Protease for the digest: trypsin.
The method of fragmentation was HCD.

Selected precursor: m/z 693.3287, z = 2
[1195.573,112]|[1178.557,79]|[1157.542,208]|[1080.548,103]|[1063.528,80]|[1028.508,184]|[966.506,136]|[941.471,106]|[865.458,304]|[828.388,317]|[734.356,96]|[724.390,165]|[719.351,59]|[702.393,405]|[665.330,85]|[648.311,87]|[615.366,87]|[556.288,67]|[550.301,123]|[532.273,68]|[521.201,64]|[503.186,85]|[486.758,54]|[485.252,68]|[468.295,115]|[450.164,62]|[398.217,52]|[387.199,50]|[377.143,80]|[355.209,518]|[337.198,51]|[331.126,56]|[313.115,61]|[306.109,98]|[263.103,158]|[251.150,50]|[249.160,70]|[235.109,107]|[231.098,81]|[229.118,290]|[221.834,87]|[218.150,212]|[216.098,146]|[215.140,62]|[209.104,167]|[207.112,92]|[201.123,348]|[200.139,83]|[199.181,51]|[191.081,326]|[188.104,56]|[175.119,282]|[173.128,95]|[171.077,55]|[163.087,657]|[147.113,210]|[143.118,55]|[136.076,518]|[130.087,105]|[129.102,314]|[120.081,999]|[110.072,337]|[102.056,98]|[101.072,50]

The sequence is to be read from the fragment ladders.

Precursor: m/z 693.3287; charge: 2+; neutral mass: 1384.643 Da.

y ladder, starting at 19.018 for water plus a proton, read from the C-terminus:
y1 147.113: +128.095 = K
y2 218.150: +71.037 = A
y3 355.209: +137.059 = H
y4 468.295: +113.086 = L/I
y5 615.366: +147.071 = F
y6 702.393: +87.027 = S
y7 865.458: +163.065 = Y
y8 966.506: +101.048 = T
y9 1080.548: +114.042 = N
y10 1195.573: +115.025 = D
The gap from the last y ion to the whole peptide (MH+) is 190.08, which corresponds to F with the terminal +43.01

Series: b; read from: N-terminus; start: a proton (1.007):
b1 191.081: +190.074 = F with the terminal +43.01
b2 306.109: +115.028 = D
b4 521.201: +215.092 = a gap that could be N + T, or Q + S

Record: peptide (carb)-FDNTYSFIHAK, matched; mass 1384.641 Da, calculated. The mass differences alone cannot distinguish L from I.

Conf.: 99%
Matched peaks: [(110.072, "H immonium"), (120.081, "F immonium"), (129.102, "y1-H2O"), (130.087, "y1-NH3"), (136.076, "Y immonium"), (147.113, "y1"), (163.087, "a1"), (188.104, "int(NT-CO)"), (191.081, "b1"), (200.139, "y2-H2O"), (201.123, "y2-NH3"), (207.112, "int(SF-CO)"), (209.104, "int(HA)"), (216.098, "int(NT)"), (218.150, "y2"), (235.109, "int(SF)"), (251.150, "int(IH)"), (306.109, "b2"), (313.115, "int(DNT-H2O)"), (331.126, "int(DNT)"), (337.198, "y3-H2O"), (355.209, "y3"), (398.217, "int(FIH)"), (468.295, "y4"), (485.252, "int(SFIH)"), (503.186, "b4-H2O"), (521.201, "b4"), (615.366, "y5"), (702.393, "y6"), (865.458, "y7"), (966.506, "y8"), (1063.528, "y9-NH3"), (1080.548, "y9"), (1178.557, "y10-NH3"), (1195.573, "y10")]